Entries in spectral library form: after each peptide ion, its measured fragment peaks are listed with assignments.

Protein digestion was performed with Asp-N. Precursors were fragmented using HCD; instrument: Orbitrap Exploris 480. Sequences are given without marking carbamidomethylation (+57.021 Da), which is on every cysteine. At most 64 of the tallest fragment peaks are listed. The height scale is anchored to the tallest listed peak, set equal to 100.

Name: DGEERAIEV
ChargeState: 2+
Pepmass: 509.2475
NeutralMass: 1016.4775
mz: [127.050, 129.103, 130.050, 133.043, 135.039, 136.076, 144.066, 145.061, 157.134, 159.092, 173.056, 183.113, 189.088, 211.107, 215.115, 217.082, 217.118, 229.118, 247.129, 274.104, 288.671, 302.099, 303.146, 310.499, 315.646, 329.644, 363.184, 372.188, 395.203, 442.278, 465.268, 470.274, 479.241, 512.303, 514.254, 536.271, 543.253, 559.252, 559.762, 562.826, 587.241, 587.353, 599.317, 628.342, 630.285, 639.330, 640.269, 656.338, 658.280, 698.384, 716.393, 725.356, 728.357, 743.368, 743.444, 753.354, 771.363, 785.382, 794.454, 799.359, 845.437, 872.409, 882.401, 900.408]
intensity: [6, 25, 7, 40, 7, 32, 9, 20, 6, 13, 22, 45, 12, 6, 12, 8, 10, 100, 12, 6, 7, 8, 13, 8, 7, 12, 9, 25, 52, 7, 7, 10, 9, 7, 8, 7, 6, 7, 8, 9, 27, 14, 13, 12, 25, 15, 10, 11, 80, 7, 28, 8, 10, 61, 7, 12, 72, 11, 10, 9, 13, 25, 12, 70]
assignment: [null, null, null, null, null, null, null, "a2", null, null, "b2", null, null, null, null, null, null, "y2-H2O", "y2", "a3", null, "b3", null, null, null, "b6^2+", null, null, null, null, null, "internal ERAI", null, null, null, null, null, null, null, null, "b5", "y5", null, null, "a6", null, "b6-H2O", null, "b6", "y6-H2O", "y6", null, null, "a7", null, "b7-H2O", "b7", null, null, null, "y7", "a8", "b8-H2O", "b8"]
Conf.: 99%